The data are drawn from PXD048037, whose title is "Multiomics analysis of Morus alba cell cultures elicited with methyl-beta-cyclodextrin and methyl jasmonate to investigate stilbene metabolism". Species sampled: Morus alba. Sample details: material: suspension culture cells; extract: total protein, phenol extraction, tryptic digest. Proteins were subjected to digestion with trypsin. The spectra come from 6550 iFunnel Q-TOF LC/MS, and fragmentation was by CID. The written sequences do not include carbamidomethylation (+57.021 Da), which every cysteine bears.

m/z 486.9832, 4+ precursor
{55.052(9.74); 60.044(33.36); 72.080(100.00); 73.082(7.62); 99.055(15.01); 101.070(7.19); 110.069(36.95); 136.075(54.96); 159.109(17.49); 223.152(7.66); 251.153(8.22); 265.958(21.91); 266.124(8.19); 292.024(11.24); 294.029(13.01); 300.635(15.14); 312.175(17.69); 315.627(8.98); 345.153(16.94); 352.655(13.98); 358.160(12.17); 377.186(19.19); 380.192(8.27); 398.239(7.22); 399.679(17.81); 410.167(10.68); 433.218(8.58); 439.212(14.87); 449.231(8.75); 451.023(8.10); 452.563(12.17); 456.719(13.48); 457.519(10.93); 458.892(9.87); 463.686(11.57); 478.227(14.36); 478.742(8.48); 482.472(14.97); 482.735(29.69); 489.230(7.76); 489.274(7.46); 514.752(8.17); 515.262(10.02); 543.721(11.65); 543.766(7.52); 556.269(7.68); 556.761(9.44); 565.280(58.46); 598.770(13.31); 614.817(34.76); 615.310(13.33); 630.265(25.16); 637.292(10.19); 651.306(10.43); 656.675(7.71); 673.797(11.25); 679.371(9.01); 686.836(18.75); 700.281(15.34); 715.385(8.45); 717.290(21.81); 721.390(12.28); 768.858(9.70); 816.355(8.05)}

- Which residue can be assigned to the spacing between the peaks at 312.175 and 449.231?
  A difference of 137.056 is observed; it matches histidine (H), residue mass 137.059.

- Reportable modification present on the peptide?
  No, there is none to report.

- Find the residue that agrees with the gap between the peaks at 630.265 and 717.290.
  With a residue mass of 87.032, serine (S) matches the gap of 87.025.

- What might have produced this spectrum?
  {"HQSGYGSVTVEHVDHHR": 0.99}

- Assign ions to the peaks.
  imm S (60.04) | imm V (72.08) | imm V 13C (73.08) | imm Q (101.07) | imm H (110.07) | imm Y (136.08) | b_2 (266.12) | y_2 (312.18) | b_6++ (315.63) | y_9+++ (377.19) | b_8-H2O++ (399.68) | y_11+++ (439.21) | y_3 (449.23) | parent-H2O++++ (482.47) | parent-NH3++++ (482.74) | y_8++ (514.75) | y_9-H2O++ (556.27) | y_9-NH3++ (556.76) | y_9++ (565.28) | y_10++ (614.82) | b_6 (630.27) | y_12++ (686.84) | b_7-NH3 (700.28) | b_7 (717.29) | b_8 (816.36)